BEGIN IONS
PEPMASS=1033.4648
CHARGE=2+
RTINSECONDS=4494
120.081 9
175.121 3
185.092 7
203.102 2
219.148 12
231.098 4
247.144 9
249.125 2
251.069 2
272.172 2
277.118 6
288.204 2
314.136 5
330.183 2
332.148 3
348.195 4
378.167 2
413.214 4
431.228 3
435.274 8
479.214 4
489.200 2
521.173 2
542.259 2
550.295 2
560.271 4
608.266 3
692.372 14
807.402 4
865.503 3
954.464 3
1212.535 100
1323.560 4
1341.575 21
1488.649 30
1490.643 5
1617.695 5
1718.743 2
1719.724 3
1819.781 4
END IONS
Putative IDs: no reliable match
Precursor neutral mass: 2064.915 Da

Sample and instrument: Biological source: Homo sapiens. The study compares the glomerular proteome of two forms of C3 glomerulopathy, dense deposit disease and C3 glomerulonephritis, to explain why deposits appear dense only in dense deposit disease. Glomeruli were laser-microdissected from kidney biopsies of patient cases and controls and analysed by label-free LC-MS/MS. Protease used: trypsin.